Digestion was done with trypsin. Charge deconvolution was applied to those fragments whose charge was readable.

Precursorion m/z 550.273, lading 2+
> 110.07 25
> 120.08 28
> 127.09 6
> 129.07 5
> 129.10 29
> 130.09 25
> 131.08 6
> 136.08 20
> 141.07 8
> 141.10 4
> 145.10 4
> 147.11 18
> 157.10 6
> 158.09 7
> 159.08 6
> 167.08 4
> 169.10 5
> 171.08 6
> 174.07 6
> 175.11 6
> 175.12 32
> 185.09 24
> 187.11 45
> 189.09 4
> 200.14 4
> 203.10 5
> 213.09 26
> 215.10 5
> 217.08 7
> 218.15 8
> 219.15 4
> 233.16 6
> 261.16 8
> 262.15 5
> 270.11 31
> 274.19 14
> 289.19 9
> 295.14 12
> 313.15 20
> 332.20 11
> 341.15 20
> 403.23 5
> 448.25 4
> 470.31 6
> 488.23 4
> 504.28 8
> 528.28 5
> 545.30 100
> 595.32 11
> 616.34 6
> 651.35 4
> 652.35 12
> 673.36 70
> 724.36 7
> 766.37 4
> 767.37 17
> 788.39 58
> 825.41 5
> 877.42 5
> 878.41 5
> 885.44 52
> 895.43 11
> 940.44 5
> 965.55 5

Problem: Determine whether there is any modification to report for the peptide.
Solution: None to report.

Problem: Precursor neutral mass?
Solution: That works out to 1098.531 Da: (m/z − 1.00728) × 2.

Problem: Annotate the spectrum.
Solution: y1 +R 175.12, y2 +S 262.15, y4 +SV 448.25, y5 +P 545.30, y6 +A 616.34, y7 +G 673.36, y8 +D 788.39, y9 +P 885.44, b2 +DV 215.10, y1-NH3 158.09, y5-NH3 528.28, a2 187.11, internal GA 129.07, internal AP-CO 141.10, internal PS-CO 157.10, internal PS-H2O 167.08, internal AP 169.10, internal PS 185.09, internal PD 213.09, internal PDG 270.11, internal GAPS 313.15, internal PDGA 341.15

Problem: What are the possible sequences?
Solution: {"DVPDGAPSVSR": 0.99}

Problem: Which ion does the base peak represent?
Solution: Peak at m/z 545.30, assigned y5: the last 5 residues (PSVSR), charge 1+.